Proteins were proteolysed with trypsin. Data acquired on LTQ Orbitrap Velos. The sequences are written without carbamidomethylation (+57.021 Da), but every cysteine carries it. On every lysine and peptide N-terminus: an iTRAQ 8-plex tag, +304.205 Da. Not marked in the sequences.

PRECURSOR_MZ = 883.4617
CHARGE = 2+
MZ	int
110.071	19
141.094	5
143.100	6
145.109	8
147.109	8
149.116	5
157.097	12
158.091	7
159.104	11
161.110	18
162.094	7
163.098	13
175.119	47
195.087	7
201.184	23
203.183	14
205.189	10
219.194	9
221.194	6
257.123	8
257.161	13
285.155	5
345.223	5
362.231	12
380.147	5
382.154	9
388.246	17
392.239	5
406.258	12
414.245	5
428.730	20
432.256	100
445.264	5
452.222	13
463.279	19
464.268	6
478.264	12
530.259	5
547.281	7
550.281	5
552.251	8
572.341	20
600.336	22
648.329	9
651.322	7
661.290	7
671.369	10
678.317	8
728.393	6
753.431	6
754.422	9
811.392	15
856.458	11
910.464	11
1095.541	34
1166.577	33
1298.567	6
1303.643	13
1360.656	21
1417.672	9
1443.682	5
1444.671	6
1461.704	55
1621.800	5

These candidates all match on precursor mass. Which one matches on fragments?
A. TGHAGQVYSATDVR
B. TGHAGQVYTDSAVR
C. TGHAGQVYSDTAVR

B, which is TGHAGQVYTDSAVR. Matched b and y ions per candidate: 15 for A, 18 for B and 16 for C.

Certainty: 99%
Matched peaks: 175.119: y1+ | 345.223: y3+ | 432.256: y4+ | 547.281: y5+ | 648.329: y6+ | 811.392: y7+ | 910.464: y8+ | 1095.541: y10+ | 1166.577: y11+ | 1303.643: y12+ | 1360.656: y13+ | 406.258: b1+ | 463.279: b2+ | 600.336: b3+ | 671.369: b4+ | 728.393: b5+ | 856.458: b6+ | 478.264: b7++ | 158.091: y1-NH3+ | 257.161: y2-NH3+ | 414.245: y4-H2O+ | 530.259: y5-NH3+ | 445.264: b2-H2O+ | 572.341: a3+ | 195.087: int(GH) | 257.123: int(AGQ) | 285.155: int(GQV) | 380.147: int(YTD) | 110.071: immonium H